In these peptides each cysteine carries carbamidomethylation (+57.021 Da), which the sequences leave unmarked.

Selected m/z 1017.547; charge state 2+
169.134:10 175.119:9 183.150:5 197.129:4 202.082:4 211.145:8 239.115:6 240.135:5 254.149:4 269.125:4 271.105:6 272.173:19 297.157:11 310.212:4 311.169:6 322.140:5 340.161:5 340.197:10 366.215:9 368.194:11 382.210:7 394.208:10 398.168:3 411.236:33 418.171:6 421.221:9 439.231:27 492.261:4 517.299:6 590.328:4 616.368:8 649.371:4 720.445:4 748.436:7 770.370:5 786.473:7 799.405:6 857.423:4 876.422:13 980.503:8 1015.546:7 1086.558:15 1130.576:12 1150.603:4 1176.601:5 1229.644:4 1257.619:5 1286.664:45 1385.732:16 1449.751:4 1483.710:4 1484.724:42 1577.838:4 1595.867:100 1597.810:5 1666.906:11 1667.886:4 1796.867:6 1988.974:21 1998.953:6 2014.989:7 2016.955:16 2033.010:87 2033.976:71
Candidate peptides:
1. GGGPVAPLVGVDNDAVVAEAVK [secure, 99%]
Modified residues: none
Monoisotopic mass: 2033.0793 Da
Intensity explained: 40%
Cleavages seen: 11 of 21
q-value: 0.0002
From protein: Mannosylglycerate hydrolase (mngB, A0ABY3Z5J5)
Identified fragments:
- y(5), 517.299
- y(6), 616.368
- y(8), 786.473
- y(10), 1015.546
- y(11), 1130.576
- y(12), 1229.644
- y(13), 1286.664
- y(14), 1385.732
- y(16), 1595.867
- y(17), 1666.906
- b(4), 269.125
- b(5), 368.194
- b(6), 439.231
- b(8), 649.371
- b(9), 748.436
- b(6)-H2O, 421.221
- a(5), 340.197
- a(6), 411.236
- a(9), 720.445
- int GPV, 254.149
- int PLV, 310.212

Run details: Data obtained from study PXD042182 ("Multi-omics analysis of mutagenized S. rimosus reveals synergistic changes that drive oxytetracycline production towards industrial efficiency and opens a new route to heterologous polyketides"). Derived from Streptomyces rimosus subsp. rimosus. Sample conditions: material: cells. Proteolytic enzyme: trypsin. Mass spectrometer: Q Exactive HF. The software merged each recognised isotope cluster into one peak at charge 1.